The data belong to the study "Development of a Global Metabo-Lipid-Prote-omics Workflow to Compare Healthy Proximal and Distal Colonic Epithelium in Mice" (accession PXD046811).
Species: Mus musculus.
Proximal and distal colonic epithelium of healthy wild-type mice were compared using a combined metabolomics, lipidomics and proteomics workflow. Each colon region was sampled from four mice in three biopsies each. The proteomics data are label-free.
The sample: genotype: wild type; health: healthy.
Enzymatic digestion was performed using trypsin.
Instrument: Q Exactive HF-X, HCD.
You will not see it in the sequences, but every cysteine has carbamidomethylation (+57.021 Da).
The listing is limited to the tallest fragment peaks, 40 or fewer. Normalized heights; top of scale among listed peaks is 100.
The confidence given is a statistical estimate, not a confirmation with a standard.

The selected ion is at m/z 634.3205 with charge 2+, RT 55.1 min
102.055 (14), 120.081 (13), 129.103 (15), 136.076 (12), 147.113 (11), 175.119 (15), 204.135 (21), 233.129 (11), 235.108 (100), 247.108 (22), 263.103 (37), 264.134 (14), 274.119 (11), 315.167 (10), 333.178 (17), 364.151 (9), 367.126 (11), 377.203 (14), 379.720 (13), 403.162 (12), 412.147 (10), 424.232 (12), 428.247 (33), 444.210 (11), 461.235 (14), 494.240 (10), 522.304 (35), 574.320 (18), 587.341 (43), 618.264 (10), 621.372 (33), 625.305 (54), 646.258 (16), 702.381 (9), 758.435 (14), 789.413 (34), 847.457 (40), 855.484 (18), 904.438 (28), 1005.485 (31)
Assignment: QYEPYPITEK
Conf.: highly likely
Theoretical neutral mass: 1266.6132 Da
Share of listed intensity explained: 30%
Bond coverage: 4 of 9
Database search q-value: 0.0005
Order not fixed by the main ion series: Q1-E3, P4-Y5, P6-I7, T8-E9
What each peak is: 102.055 (immonium E), 129.103 (y1-H2O), 136.076 (immonium Y), 147.113 (y1), 264.134 (a2), 274.119 (b2-H2O), 377.203 (y3), 403.162 (b3-H2O), 424.232 (y7 2+), 587.341 (y5), 625.305 (p-H2O 2+), 847.457 (y7)
Probable co-eluting peptide: DFTDSQLQEGK (2+, m/z 634.29): 204.135 (y2), 263.103 (b2), 333.178 (y3), 364.151 (b3), 461.235 (y4), 574.320 (y5), 702.381 (y6), 789.413 (y7), 904.438 (y8), 1005.485 (y9)